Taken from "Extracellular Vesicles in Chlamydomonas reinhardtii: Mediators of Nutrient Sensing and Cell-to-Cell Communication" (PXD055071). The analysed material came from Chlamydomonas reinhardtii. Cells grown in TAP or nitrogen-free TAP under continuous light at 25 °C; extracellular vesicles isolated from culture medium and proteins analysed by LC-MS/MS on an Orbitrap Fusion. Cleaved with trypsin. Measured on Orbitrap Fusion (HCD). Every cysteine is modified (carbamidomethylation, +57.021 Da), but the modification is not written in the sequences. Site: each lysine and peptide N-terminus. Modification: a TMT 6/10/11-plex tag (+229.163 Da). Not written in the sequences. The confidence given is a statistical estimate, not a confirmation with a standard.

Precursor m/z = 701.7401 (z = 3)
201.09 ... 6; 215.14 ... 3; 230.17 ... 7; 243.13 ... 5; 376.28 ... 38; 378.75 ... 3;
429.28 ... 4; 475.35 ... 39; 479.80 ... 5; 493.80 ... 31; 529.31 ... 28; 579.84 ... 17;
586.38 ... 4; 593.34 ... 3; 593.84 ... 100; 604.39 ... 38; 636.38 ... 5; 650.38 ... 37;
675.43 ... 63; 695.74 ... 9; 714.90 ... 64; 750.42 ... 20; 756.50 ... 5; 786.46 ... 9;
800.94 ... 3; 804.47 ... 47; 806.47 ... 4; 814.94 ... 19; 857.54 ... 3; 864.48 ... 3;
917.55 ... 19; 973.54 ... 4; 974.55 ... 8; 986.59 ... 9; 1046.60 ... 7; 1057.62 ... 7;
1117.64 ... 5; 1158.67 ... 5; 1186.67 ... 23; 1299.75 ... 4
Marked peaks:
y1 +K 376.28
y2 +V 475.35
y3 +E 604.39
y4 +A 675.43
y5 +E 804.47
y6 +L 917.55
y7 +E 1046.60
y8 +A 1117.64
b5 756.50
b5^2+ 378.75
b6 +T 857.54
b6^2+ 429.28
b7 +E 986.59
b7^2+ 493.80
b8 +A 1057.62
b8^2+ 529.31
b9 +E 1186.67
b9^2+ 593.84
b10 +L 1299.75
b10^2+ 650.38
b11^2+ +E 714.90
b12^2+ +A 750.42
b13^2+ +E 814.94
b14^2+ +V 864.48
y3-18 586.38
y5-18 786.46
a9 1158.67
precursor-18^3+ 695.74
int EA 201.09
int LT 215.14
int EL 243.13
intact tag 230.17
Possible peptides:
  RGSILTEAELEAEVK (high, 99%)
Calculated monoisotopic mass: 2102.1989 Da; Mass error: -0.2 ppm; Bonds covered: 10 of 14; Source protein: Ion transport domain-containing protein (CHLRE_10g434600v5, A0A2K3DA34); Position in protein: 1833-1847; Organism: Chlamydomonas reinhardtii; Neutral mass: 2102.198 Da; Order not fixed by the main ion series: R1-L5